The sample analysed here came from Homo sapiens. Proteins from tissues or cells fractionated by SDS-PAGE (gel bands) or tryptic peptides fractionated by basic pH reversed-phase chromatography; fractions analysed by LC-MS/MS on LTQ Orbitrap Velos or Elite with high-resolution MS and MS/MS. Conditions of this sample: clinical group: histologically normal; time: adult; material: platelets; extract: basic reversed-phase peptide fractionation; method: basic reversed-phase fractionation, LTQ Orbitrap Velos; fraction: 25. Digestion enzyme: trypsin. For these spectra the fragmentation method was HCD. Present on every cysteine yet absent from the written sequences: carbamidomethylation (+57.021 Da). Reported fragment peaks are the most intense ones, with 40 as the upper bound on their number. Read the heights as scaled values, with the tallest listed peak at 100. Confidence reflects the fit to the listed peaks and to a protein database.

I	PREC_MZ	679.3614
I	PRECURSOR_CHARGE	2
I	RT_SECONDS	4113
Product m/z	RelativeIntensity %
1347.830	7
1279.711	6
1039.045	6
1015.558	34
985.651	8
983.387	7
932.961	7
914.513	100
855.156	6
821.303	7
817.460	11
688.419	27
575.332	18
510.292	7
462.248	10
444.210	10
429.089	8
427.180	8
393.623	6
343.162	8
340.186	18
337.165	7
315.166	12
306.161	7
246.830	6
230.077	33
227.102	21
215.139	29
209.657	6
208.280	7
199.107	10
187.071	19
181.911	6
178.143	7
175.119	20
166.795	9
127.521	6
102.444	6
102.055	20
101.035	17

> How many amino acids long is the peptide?
A total of 12 residues.

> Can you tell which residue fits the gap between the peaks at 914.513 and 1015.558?
They sit 101.045 apart, and that matches threonine (T) (residue mass 101.048).

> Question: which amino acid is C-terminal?
Arginine, symbol R.

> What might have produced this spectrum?
[Carbamyl]-GEITPELLGVMR (confidence 99%)

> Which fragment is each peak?
- 175.119: y1
- 306.161: y2
- 462.248: y4
- 575.332: y5
- 688.419: y6
- 817.460: y7
- 914.513: y8
- 1015.558: y9
- 101.035: b1
- 230.077: b2
- 343.162: b3
- 444.210: b4
- 315.166: a3
- 199.107: int(TP)
- 215.139: int(IT)
- 227.102: int(PE)
- 340.186: int(PEL)
- 510.292: int(PELLG)
- 102.055: immonium E

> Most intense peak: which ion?
m/z 914.513 is assigned as y8, that is, the last 8 residues (PELLGVMR), charge 1+.

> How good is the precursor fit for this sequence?
Theory gives m/z 679.3608; the error is then +0.8 ppm.

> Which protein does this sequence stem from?
Guanine nucleotide-binding protein G(z) subunit alpha (GNAZ, P19086), residues 118 to 129.

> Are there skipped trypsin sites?
None were missed.